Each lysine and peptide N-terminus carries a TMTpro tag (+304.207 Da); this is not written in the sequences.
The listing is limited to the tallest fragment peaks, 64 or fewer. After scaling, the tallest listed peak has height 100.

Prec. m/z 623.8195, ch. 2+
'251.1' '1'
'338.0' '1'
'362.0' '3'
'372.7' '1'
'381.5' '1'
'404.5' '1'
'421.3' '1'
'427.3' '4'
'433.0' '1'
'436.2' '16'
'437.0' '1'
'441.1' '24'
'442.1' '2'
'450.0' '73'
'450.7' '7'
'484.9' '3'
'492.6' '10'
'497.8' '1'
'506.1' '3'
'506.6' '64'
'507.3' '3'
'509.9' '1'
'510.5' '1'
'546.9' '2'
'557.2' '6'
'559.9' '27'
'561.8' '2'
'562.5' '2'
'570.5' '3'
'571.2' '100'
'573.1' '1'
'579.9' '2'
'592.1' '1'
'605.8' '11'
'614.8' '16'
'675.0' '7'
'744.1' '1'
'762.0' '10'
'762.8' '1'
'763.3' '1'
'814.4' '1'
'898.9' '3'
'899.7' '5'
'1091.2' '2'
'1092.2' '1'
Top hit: QNQSHIES, high
Chemical formula: C45[13C]7H84N14[15N]2O19
Explained intensity: 69%
Neutral mass: 1245.624 Da
Residues the ladder does not order: Q1-N2
Fragment assignments: 484.9 (y(4)), 546.9 (b(2)), 675.0 (b(3)), 762.0 (b(4)), 450.0 (b(5)++), 506.6 (b(6)++), 571.2 (b(7)++), 441.1 (b(5)-H2O++), 614.8 (p-H2O++)

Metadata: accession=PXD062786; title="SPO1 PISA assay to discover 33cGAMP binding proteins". The sample derives from Bacillus phage SPO1. Sample conditions: material: phage-infected cell lysate; extract: soluble protein after heat treatment (PISA); multiplexed conditions: buffer control, 3′3′-cGAMP 200 µM, 3′3′-cGG 200 µM; heat gradient 48–58 °C. Digest: trypsin. Spectra from Orbitrap Eclipse, fragmentation method CID. Low-resolution MS/MS; allow 0.5 m/z on fragment masses.